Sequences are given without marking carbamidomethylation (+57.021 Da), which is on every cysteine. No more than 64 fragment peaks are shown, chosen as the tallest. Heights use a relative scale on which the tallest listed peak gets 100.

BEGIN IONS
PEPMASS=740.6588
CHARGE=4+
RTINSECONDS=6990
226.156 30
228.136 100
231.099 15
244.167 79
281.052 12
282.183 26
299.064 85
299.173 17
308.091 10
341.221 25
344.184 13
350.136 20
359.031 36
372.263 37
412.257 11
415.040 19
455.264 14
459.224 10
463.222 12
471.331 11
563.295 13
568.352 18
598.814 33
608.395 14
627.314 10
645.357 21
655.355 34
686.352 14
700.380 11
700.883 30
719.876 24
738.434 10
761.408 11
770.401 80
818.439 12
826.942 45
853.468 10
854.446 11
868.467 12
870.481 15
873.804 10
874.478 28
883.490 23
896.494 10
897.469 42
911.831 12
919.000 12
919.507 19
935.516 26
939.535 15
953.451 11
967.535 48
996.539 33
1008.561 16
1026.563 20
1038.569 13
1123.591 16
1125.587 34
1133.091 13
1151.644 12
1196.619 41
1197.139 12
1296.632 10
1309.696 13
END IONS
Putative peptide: (carb)-LALNLKENSPALLTELAEVCEHVKPK
Confidence: probable, 85%
Next best: other, unlikely, 15%
Elemental formula: C130H219N35O41S
Calculated mass: 2958.5848 Da
Error: +7.2 ppm
Cleavages seen: 20 of 25
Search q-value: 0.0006
Measured neutral mass: 2958.606 Da
Order not fixed by the main ion series: L1-A2, K6-N8, C20-E21, P25-K26
Peak identities:
y2-H2O+ 226.156
b2+ 228.136
internal TE 231.099
y2+ 244.167
internal PAL 282.183
internal ALN 299.173
b3+ 341.221
internal LTE 344.184
y3+ 372.263
internal ALNL 412.257
b4+ 455.264
internal KENS 459.224
y4+ 471.331
y9++ 563.295
b5+ 568.352
y10++ 598.814
y5+ 608.395
y17+++ 645.357
y11++ 655.355
y12++ 719.876
y13++ 770.401
y14-NH3++ 818.439
y14++ 826.942
y23+++ 873.804
y15-H2O++ 874.478
y15++ 883.490
y7+ 897.469
y16++ 919.000
y16++ isotope 919.507
b8+ 939.535
y17++ 967.535
y8+ 996.539
b9-H2O+ 1008.561
b9+ 1026.563
y20-H2O++ 1123.591
y9+ 1125.587
y10+ 1196.619
y11+ 1309.696

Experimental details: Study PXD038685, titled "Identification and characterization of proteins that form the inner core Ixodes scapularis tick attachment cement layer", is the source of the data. The study's record names Ixodes scapularis and Oryctolagus cuniculus. Experimental condition: extract: urea protein extract, trypsin digest. Digest: trypsin. Note that the instrument was Q Exactive HF.